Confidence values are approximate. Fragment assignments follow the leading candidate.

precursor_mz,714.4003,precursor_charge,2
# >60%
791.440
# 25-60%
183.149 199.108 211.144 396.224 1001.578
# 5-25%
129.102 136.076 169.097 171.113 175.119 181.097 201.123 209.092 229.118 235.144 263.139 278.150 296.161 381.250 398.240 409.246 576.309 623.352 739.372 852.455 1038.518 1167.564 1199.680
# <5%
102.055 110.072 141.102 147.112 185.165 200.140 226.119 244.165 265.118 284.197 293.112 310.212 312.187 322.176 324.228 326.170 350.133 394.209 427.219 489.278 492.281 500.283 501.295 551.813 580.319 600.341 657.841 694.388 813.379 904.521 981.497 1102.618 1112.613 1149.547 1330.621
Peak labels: 147.11: y1, 244.17: y2, 398.24: y4, 623.35: y6, 694.39: y7, 791.44: y8, 396.22: y8++, 904.52: y9, 1001.58: y10, 501.30: y10++, 1102.62: y11, 551.81: y11++, 1199.68: y12, 600.34: y12++, 229.12: b2, 326.17: b3, 427.22: b4, 129.10: y1-H2O, 201.12: a2, 141.10: internal-PA-CO, 169.10: internal-PA, 171.11: internal-PT-CO, 181.10: internal-PT-H2O, 183.15: internal-PI-CO, 199.11: internal-PT, 211.14: internal-PI, 226.12: internal-PQ, 278.15: internal-PTP-H2O, 296.16: internal-PTP, 394.21: internal-PAPQ, 409.25: internal-PTPI, 102.06: Imm-E
Match: VEPTPIPAPQPGPK [99%]
Modified residues: none
Formula: C66H106N16O19
Calculated mass: 1426.7820 Da
Precursor mass error: +2.8 ppm
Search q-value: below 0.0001
Source protein: GTP-binding protein (MXAN_2694, Q1D8W2)
Protein positions: 253-266
Organism: Myxococcus xanthus
Order taken from the database: V1-E2, P9-Q10, P11-G12
Probable co-eluting peptide: VYEGELYSGTGVR (2+, m/z 715.35): 175.12: y1, 263.14: b2, 489.28: y5, 576.31: y6, 739.37: y7, 852.46: y8, 981.50: y9, 1038.52: y10, 1167.56: y11, 1330.62: y12

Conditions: Origin (species): Myxococcus xanthus DK 1622. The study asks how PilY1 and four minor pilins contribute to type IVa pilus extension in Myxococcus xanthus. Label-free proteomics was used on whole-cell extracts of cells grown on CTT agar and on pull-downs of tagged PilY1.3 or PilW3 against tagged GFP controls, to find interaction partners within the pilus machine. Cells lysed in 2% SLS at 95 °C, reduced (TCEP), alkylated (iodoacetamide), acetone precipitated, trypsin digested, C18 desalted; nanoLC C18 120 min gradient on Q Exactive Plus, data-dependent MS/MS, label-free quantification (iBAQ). Experimental condition: strain: DK1622 derivative. Digestion protease: trypsin.